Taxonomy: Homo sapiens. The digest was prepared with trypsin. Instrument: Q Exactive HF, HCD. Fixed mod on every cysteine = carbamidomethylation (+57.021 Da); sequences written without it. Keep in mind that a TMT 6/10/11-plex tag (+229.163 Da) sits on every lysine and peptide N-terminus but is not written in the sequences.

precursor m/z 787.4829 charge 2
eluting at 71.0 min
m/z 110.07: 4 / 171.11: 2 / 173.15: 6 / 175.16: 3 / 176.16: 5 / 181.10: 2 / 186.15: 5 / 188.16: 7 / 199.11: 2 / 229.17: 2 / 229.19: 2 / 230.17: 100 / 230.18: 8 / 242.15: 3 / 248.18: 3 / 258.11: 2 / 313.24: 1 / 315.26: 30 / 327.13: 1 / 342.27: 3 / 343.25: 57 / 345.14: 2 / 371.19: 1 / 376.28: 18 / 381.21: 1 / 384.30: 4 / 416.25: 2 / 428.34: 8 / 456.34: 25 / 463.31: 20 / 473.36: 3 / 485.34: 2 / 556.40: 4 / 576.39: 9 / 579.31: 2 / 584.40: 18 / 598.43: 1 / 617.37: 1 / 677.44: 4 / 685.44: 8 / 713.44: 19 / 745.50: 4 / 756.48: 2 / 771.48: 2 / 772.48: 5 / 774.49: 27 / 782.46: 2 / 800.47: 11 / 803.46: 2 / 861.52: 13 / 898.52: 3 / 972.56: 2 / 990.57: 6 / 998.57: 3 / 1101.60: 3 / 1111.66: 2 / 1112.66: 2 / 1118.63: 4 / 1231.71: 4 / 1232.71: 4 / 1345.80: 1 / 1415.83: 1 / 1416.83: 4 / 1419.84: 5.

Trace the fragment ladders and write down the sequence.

Given a precursor m/z of 787.4829 and a charge of 2+, the neutral mass equals 1572.951 Da.

y series, C-terminal end first, starting from the mass of water plus a proton (19.018):
y1 376.28: +357.26 = K(+229.16)
y2 463.31: +87.03 = S
y3 576.39: +113.08 = L/I
y4 677.44: +101.05 = T
y5 774.49: +97.05 = P
y6 861.52: +87.03 = S
y7 990.57: +129.05 = E
y8 1118.63: +128.06 = Q
y9 1231.71: +113.08 = L/I
The last y ion falls 342.25 short of MH+, which corresponds to L/I with the terminal +229.16

For the b series, read from the N-terminus and start from a proton (1.007):
b1 343.25: +342.24 = L/I with the terminal +229.16
b2 456.34: +113.09 = L/I
b3 584.40: +128.06 = Q
b4 713.44: +129.04 = E
b5 800.47: +87.03 = S
b7 998.57: +198.10 = a gap that could be P + T
b8 1111.66: +113.09 = L/I
From: last b ion; to: whole peptide (MH+ - H2O); difference: 444.29 = a gap that could be K(+229.16) + S

The spectrum matches LIQESPTLSK, whose calculated mass is 1572.949 Da. The ladders do not distinguish L from I.

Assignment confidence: 0.99
Peaks accounted for:
171.11  internal PT-CO
181.10  internal PT-H2O
199.11  internal PT
230.17  cleaved tag
242.15  internal IQ
258.11  internal QE
315.26  a1
327.13  internal QES-H2O
343.25  b1
345.14  internal QES
371.19  internal IQE
376.28  y1
428.34  a2
456.34  b2
463.31  y2
556.40  a3
576.39  y3
584.40  b3
677.44  y4
685.44  a4
713.44  b4
756.48  y5-H2O
772.48  a5
774.49  y5
782.46  b5-H2O
800.47  b5
861.52  y6
972.56  y7-H2O
990.57  y7
998.57  b7
1101.60  y8-NH3
1111.66  b8
1112.66  b8 iso1
1118.63  y8
1231.71  y9
1232.71  y9 iso1